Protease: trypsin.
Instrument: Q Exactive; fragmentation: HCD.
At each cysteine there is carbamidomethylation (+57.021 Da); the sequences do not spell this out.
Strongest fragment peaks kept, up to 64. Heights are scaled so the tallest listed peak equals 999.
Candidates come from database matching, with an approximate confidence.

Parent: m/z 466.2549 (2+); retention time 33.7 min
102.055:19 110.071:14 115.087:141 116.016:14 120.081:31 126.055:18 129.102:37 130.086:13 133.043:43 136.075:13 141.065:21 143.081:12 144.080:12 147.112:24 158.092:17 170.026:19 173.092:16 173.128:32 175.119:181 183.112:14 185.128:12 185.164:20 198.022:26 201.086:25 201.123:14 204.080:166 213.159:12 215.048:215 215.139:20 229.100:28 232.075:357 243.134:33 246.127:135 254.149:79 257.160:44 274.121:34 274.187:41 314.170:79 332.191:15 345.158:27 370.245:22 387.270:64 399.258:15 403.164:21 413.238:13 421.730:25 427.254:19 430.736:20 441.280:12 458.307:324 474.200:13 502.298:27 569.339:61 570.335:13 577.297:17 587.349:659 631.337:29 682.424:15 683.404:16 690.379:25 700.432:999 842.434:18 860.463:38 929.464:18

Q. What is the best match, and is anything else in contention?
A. ACLEALVR (99%)

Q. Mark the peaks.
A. 700.432 is y6, 587.349 is y5, 232.075 is b2, 458.307 is y4, 175.119 is y1, 204.080 is a2, 246.127 is internal CL-CO, 314.170 is internal LEA, 387.270 is y3, 569.339 is y5-H2O, 257.160 is y2-NH3, 133.043 is immonium C(cam), 274.187 is y2, 860.463 is y7, 274.121 is internal CL, 243.134 is internal LE, 345.158 is b3, 201.086 is internal EA, 421.730 is y7-H2O^2+, 370.245 is y3-NH3, 403.164 is internal CLE, 185.164 is internal LV-CO, 430.736 is y7^2+, 215.139 is internal LE-CO, 102.055 is immonium E, 427.254 is internal LEAL, 158.092 is y1-NH3, 683.404 is y6-NH3, 173.092 is internal EA-CO, 682.424 is y6-H2O, 413.238 is internal EALV, 474.200 is b4, 213.159 is internal LV, 185.128 is internal AL, 441.280 is y4-NH3

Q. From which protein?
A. Leucine-rich repeat-containing protein 14B (LRRC14B, A6NHZ5), residues 85 to 92.

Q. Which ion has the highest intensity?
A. m/z 700.432 = y6; the last 6 residues (LEALVR), charge 1+.

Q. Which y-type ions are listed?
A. y1, y2, y3, y4, y5, y6 and y7.

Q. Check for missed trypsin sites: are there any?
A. None were missed.